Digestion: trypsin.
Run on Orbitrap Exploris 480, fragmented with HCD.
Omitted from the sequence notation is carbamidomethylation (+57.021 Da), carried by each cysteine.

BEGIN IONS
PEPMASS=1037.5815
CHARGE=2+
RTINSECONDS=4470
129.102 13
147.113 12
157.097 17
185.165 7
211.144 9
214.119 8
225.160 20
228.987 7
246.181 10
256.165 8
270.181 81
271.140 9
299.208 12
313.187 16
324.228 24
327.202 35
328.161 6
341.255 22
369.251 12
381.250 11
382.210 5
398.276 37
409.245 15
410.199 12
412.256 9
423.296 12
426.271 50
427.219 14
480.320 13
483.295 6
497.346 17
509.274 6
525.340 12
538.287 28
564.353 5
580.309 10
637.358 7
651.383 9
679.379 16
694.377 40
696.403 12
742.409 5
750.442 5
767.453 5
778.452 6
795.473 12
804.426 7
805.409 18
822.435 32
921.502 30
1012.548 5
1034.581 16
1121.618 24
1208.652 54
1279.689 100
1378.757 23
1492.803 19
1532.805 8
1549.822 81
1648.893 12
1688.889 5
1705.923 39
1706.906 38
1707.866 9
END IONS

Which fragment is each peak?
129.102 is a2 | 147.113 is y1 | 157.097 is b2 | 214.119 is int. NV | 246.181 is y2 | 256.165 is int. VGV | 270.181 is b3 | 271.140 is int. VGN | 313.187 is int. VGVG | 327.202 is int. GIVG | 328.161 is int. GVGN | 341.255 is a4 | 369.251 is b4 | 398.276 is a5 | 409.245 is y3 | 426.271 is b5 | 497.346 is a6 | 525.340 is b6 | 538.287 is y4 | 564.353 is b7-H2O | 637.358 is y5 | 679.379 is b8-NH3 | 694.377 is y6 | 696.403 is b8 | 778.452 is b9-NH3 | 795.473 is b9 | 804.426 is y7-H2O | 805.409 is y7-NH3 | 822.435 is y7 | 921.502 is y8 | 1034.581 is y9 | 1121.618 is y10 | 1208.652 is y11 | 1279.689 is y12 | 1378.757 is y13 | 1492.803 is y14 | 1532.805 is y15-NH3 | 1549.822 is y15 | 1648.893 is y16 | 1688.889 is y17-NH3 | 1705.923 is y17

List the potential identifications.
VGIVGVGNVASSLVQGVEYVK - almost certain

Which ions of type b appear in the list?
b2, b3, b4, b5, b6, b8 and b9.

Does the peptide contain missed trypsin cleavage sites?
Zero.

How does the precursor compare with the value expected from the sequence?
The theoretical m/z is 1037.5808, which gives an error of +0.7 ppm.